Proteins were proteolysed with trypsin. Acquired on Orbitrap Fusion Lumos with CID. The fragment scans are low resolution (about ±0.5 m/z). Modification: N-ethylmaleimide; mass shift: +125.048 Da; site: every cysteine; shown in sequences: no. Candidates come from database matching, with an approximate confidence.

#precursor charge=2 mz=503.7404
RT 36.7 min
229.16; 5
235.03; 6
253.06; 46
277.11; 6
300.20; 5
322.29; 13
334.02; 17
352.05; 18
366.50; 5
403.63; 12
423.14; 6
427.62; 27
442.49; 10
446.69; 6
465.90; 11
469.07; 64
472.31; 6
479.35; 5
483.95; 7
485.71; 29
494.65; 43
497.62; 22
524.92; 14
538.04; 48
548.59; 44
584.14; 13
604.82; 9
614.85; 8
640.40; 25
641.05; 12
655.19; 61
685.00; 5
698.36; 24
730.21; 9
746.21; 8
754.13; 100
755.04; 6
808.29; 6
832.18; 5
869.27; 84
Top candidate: HDVADFFR, firm
Theoretical neutral mass: 1005.4668 Da | Share of listed intensity explained: 63% | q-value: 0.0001 | Precursor neutral mass: 1005.466 Da | Order taken from the database: none
Peak annotations:
229.16; 5 <?>
235.03; 6 <b2-H2O+>
253.06; 46 <b2+>
277.11; 6 <?>
300.20; 5 <?>
322.29; 13 <y2+>
334.02; 17 <b3-H2O+>
352.05; 18 <b3+>
366.50; 5 <?>
403.63; 12 <?>
423.14; 6 <b4+>
427.62; 27 <?>
442.49; 10 <?>
446.69; 6 <?>
465.90; 11 <?>
469.07; 64 <y3+>
472.31; 6 <?>
479.35; 5 <?>
483.95; 7 <?>
485.71; 29 <?>
494.65; 43 <precursor-H2O++>
497.62; 22 <?>
524.92; 14 <?>
538.04; 48 <b5+>
548.59; 44 <?>
584.14; 13 <y4+>
604.82; 9 <?>
614.85; 8 <?>
640.40; 25 <?>
641.05; 12 <?>
655.19; 61 <y5+>
685.00; 5 <b6+>
698.36; 24 <?>
730.21; 9 <?>
746.21; 8 <?>
754.13; 100 <y6+>
755.04; 6 <y6+ 13C>
808.29; 6 <?>
832.18; 5 <b7+>
869.27; 84 <y7+>